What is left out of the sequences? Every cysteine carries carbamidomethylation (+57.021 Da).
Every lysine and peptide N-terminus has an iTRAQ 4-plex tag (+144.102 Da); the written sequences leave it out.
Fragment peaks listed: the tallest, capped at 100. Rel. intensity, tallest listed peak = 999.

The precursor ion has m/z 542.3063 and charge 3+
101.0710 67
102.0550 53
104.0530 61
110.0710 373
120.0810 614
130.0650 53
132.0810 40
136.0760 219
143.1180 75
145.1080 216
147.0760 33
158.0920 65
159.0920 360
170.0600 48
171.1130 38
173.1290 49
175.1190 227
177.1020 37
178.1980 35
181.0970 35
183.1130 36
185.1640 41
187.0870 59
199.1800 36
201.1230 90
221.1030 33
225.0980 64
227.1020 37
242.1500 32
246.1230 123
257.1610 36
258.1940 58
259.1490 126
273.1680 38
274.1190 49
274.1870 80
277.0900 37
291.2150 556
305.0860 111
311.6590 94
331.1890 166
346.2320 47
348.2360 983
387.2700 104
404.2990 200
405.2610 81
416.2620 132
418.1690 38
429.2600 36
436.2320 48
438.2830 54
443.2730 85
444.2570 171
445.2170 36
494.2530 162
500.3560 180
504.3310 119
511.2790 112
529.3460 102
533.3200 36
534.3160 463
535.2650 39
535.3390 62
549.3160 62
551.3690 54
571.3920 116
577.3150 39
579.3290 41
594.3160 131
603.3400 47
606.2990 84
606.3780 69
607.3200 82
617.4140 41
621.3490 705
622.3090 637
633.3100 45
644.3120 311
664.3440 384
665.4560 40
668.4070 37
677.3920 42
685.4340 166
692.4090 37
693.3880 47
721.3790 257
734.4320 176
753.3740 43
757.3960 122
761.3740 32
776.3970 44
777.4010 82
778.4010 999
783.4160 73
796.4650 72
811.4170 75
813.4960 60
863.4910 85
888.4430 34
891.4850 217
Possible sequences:
1. WYQVGIISWGK	secure
Modified residues: only the fixed ones
Elemental formula: C74[13C]6H117N17[15N]2O17
Theoretical neutral mass: 1623.9017 Da
Precursor mass error: -2.8 ppm
From protein: Serine protease 55 (Prss55, Q14BX2)
Organism: Mus musculus
Explained peaks:
| m/z | ion |
|---|---|
| 291.2150 | y1 |
| 348.2360 | y2 |
| 534.3160 | y3 |
| 621.3490 | y4 |
| 734.4320 | y5 |
| 331.1890 | b1 |
| 494.2530 | b2 |
| 622.3090 | b3 |
| 721.3790 | b4 |
| 778.4010 | b5 |
| 891.4850 | b6 |
| 274.1870 | y1-NH3 |
| 259.1490 | y3-NH3^2 |
| 603.3400 | y4-H2O |
| 444.2570 | y7-NH3^2 |
| 761.3740 | b5-NH3 |
| 594.3160 | a3 |
| 693.3880 | a4 |
| 863.4910 | a6 |
| 143.1180 | internal-GI-CO |
| 171.1130 | internal-GI |
| 173.1290 | internal-IS-CO |
| 183.1130 | internal-IS-H2O |
| 201.1230 | internal-IS |
| 246.1230 | internal-SW-CO |
| 274.1190 | internal-SW |
| 101.0710 | Imm-Q |
| 136.0760 | Imm-Y |
| 159.0920 | Imm-W |
| 145.1080 | tag ion |

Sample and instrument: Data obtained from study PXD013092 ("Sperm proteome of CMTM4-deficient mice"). The biological material was derived from Mus musculus. Experimental condition: material: sperm; itraq mix: Cmtm4 knockout and wild type. enzyme=trypsin. Mass spectrometer: Q Exactive.